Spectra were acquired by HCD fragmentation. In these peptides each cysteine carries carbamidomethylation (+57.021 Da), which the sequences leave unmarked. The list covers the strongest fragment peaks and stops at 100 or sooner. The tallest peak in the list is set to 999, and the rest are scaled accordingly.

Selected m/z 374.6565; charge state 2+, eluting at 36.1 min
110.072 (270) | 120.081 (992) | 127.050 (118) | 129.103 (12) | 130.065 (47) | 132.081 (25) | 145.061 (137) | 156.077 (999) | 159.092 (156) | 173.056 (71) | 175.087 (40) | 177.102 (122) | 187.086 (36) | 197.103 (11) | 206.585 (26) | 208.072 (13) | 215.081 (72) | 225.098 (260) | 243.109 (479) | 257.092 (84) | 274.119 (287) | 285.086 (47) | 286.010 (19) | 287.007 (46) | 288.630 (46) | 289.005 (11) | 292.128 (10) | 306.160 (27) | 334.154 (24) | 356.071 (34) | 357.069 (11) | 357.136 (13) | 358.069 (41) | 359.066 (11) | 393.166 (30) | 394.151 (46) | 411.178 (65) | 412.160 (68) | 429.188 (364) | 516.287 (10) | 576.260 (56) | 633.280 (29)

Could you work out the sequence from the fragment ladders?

From precursor m/z 374.6565 and charge 2+, the neutral mass comes to 747.298 Da.

Series: y; read from: C-terminus; start: water plus a proton (19.018):
y1 156.077: +137.059 = H
y2 243.109: +87.032 = S
y3 429.188: +186.079 = W
y4 576.260: +147.072 = F
y5 633.280: +57.020 = G
From the last y ion up to MH+: 115.03 = D

The sequence assigned to this spectrum is DGFWSH, and its computed mass is 747.298 Da.

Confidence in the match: 98%
Fragment matches: 156.077 y1, 243.109 y2, 429.188 y3, 576.260 y4, 288.630 y4^2, 633.280 y5, 173.056 b2, 225.098 y2-18, 411.178 y3-18, 145.061 a2, 292.128 a3, 274.119 int WS, 306.160 int FW-28, 334.154 int FW, 110.072 H immonium, 120.081 F immonium, 159.092 W immonium